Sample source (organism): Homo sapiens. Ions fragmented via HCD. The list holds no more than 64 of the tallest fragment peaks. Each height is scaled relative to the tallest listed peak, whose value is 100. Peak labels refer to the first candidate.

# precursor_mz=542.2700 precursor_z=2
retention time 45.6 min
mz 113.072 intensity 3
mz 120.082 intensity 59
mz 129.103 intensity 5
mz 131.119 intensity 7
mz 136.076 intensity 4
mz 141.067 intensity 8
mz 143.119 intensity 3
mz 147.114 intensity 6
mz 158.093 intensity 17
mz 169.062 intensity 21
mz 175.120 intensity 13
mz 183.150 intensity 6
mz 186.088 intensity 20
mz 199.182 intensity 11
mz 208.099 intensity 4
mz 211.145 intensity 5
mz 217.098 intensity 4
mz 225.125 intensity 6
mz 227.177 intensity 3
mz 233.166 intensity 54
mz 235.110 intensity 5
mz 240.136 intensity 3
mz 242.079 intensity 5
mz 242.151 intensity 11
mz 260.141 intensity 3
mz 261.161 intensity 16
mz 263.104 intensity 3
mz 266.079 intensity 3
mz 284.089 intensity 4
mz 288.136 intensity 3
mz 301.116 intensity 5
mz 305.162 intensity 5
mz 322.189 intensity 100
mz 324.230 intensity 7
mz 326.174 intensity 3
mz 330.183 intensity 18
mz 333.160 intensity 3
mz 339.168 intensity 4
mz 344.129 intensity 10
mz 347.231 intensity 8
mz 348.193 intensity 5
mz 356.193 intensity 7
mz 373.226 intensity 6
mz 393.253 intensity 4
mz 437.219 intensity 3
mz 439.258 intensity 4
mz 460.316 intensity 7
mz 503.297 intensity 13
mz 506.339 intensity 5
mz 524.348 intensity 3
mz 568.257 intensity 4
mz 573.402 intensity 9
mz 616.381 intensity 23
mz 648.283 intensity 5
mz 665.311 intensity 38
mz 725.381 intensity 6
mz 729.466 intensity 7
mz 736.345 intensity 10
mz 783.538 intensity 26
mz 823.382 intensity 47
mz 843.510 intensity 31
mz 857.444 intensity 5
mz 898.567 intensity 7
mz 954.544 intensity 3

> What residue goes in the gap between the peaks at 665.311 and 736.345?
Gap 71.034: alanine (A), residue mass 71.037.

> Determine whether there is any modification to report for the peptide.
No modifications to list.

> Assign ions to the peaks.
* 175.120 = y1 +R
* 322.189 = y2 +F
* 437.219 = y3 +D
* 568.257 = y4 +M
* 665.311 = y5 +P
* 333.160 = y5^2+
* 736.345 = y6 +A
* 823.382 = y7 +S
* 261.161 = b2 +LF
* 348.193 = b3 +S
* 158.093 = y1-NH3
* 305.162 = y2-NH3
* 648.283 = y5-NH3
* 330.183 = b3-H2O
* 233.166 = a2
* 217.098 = int FS-H2O
* 235.110 = int FS
* 263.104 = int DF
* 344.129 = int PMD
* 120.082 = Imm-F

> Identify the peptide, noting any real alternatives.
LFSAPMDFR [very high]

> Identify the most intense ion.
It is y2 at m/z 322.189: the last 2 residues (FR), charge 1+.

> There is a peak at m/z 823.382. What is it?
Ion y7 is the peak at m/z 823.382: the last 7 residues (SAPMDFR), charge 1+.

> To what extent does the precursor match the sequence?
From the calculated m/z, 542.2682, an error of +3.3 ppm follows.

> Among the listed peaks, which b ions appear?
b2 and b3.